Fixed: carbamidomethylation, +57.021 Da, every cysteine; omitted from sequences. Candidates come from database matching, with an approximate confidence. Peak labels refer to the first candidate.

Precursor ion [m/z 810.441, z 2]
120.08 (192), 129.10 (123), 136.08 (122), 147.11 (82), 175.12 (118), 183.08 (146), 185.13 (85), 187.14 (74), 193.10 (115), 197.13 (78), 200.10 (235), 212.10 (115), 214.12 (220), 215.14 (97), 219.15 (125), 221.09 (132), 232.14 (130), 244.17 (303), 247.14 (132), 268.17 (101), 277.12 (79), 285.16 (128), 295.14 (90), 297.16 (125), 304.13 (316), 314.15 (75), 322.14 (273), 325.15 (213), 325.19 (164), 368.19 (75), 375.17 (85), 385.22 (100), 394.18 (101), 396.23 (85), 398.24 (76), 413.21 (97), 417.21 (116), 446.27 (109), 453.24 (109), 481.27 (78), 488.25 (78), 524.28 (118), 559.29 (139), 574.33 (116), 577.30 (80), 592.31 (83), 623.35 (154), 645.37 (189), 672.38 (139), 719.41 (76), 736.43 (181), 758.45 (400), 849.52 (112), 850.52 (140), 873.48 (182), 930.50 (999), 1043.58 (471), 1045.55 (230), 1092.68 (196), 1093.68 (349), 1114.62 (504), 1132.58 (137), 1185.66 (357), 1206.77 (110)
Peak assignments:
175.12  y1+ +R
232.14  y2+ +G
446.27  y4+ +TL
574.33  y5+ +Q
645.37  y6+ +A
758.45  y7+ +L
873.48  y8+ +D
930.50  y9+ +G
1043.58  y10+ +L
1114.62  y11+ +A
1185.66  y12+ +A
221.09  b2+ +GY
322.14  b3+ +T
577.30  b6+ +LAA
304.13  b3-H2O+
417.21  b4-H2O+
488.25  b5-H2O+
559.29  b6-H2O+
193.10  a2+
185.13  internal LA
187.14  internal TL-CO
197.13  internal TL-H2O
200.10  internal AQ
215.14  internal TL
136.08  imm Y
Proposed sequence: GYTLAALGDLAQTLGR, 99%
Mods: none; Formula: C71H118N20O23; Share of listed intensity explained: 51%; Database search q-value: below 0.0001; From protein: Zinc finger HIT domain-containing protein 2 (ZNHIT2, Q9UHR6); Protein's organism: Homo sapiens; Precursor neutral mass: 1618.867 Da; Stretches of unproven order: G1-Y2, T13-L14

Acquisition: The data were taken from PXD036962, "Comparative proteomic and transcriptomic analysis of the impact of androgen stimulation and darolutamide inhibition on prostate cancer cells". Taxon: Homo sapiens. Sample conditions: strain: VCaP; material: prostate cancer cell line. Proteins were proteolysed with trypsin. The instrument in this experiment was Q Exactive Plus; ions were fragmented by HCD.